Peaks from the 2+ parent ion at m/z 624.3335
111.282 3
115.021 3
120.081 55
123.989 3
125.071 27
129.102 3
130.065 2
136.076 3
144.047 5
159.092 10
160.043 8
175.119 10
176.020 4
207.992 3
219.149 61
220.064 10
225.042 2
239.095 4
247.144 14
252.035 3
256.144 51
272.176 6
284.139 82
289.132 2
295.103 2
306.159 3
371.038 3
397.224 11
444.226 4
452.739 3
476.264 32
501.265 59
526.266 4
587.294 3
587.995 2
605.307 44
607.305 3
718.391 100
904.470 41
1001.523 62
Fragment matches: 718.391 y6+ | 284.139 int. PW | 1001.523 y8+ | 219.149 a2+ | 501.265 y8++ | 120.081 imm. F | 256.144 int. PW-CO | 605.307 y5+ | 904.470 y7+ | 476.264 y4+ | 247.144 b2+ | 397.224 int. PWI | 175.119 y1+ | 159.092 imm. W | 444.226 y7-NH3++ | 526.266 int. PWIE | 306.159 y2+ | 587.294 y5-H2O+ | 452.739 y7++ | 289.132 y2-NH3+
Sequence: FVPWIEGIMR
Confidence in the match: very high, 99%
Close rivals: none found
Modifications: none; Chemical formula: C60H90N14O13S; Theoretical neutral mass: 1246.6533 Da; Error: -0.6 ppm; Share of listed intensity explained: 87%; Bonds covered: 7 of 9; Protein: Plasminogen (PLG, A0ABI7ZLQ3); Position in protein: 801-810; Species: Felis catus; Order taken from the database: F1-V2, G7-I8

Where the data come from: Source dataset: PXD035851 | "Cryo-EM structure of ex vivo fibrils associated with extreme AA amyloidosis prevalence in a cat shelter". Sample from Felis catus. Recorded for this sample: strain: domestic short hair; material: kidney; health: AA amyloidosis with renal failure; setting: animal shelter. Proteolysis was carried out with trypsin. The spectra come from Q Exactive, and fragmentation was by HCD.